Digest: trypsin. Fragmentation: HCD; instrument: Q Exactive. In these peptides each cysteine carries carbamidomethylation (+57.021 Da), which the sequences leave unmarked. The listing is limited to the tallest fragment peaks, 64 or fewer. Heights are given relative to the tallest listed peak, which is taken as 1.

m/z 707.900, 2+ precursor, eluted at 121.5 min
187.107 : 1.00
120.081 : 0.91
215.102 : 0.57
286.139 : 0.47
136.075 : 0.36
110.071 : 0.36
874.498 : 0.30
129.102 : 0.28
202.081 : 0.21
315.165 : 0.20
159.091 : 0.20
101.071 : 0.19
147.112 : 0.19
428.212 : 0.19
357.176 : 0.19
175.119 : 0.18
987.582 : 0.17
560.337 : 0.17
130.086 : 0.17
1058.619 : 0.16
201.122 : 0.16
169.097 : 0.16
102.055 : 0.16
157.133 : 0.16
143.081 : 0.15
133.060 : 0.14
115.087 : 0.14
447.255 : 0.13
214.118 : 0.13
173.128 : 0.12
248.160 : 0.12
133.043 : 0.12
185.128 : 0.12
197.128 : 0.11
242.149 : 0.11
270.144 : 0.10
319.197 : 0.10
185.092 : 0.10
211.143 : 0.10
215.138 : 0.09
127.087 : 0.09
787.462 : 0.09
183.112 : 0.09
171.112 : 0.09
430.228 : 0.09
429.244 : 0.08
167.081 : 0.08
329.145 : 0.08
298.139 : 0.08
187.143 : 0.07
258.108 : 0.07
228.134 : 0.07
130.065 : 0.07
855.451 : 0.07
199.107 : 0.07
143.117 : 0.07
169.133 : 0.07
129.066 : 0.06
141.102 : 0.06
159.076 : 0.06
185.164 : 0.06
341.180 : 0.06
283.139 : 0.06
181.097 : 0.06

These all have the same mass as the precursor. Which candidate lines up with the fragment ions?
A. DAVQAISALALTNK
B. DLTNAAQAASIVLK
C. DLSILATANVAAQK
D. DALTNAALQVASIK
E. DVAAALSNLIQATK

It is E, DVAAALSNLIQATK.

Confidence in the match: 0.99
Fragment ions: imm(Q) (101.071) | y1-H2O+ (129.102) | y1-NH3+ (130.086) | y1+ (147.112) | a2+ (187.107) | int(AAA) (214.118) | b2+ (215.102) | int(VAA) (242.149) | y2+ (248.160) | b3+ (286.139) | int(LSN) (315.165) | y3+ (319.197) | b4+ (357.176) | b5+ (428.212) | y4-H2O+ (429.244) | y4-NH3+ (430.228) | y4+ (447.255) | y5+ (560.337) | y7+ (787.462) | b9+ (855.451) | y8+ (874.498) | y9+ (987.582) | y10+ (1058.619)